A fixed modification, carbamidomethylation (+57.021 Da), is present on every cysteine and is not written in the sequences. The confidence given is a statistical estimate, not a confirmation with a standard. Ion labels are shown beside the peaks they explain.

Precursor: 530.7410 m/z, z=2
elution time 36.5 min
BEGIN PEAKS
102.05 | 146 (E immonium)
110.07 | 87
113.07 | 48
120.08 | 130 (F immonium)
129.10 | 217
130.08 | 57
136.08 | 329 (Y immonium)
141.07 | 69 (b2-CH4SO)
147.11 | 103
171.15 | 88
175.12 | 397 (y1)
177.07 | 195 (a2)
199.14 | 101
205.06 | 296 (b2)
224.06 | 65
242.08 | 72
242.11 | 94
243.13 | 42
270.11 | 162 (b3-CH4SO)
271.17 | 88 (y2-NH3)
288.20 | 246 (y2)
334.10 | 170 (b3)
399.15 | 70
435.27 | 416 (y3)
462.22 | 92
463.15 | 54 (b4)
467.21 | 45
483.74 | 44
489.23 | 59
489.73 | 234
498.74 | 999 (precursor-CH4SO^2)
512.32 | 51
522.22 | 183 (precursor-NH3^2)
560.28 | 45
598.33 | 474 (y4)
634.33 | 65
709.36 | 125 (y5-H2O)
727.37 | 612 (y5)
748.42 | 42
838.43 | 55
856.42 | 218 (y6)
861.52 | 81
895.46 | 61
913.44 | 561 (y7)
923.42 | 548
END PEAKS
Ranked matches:
1. M[Oxidation]GEEYFLR (99%)
Modified residues: oxidation on M1
Formula: C47H69N11O15S
Error: -2.0 ppm

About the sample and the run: Sample source (organism): Homo sapiens. The protease here was trypsin. Fragmentation was done with HCD.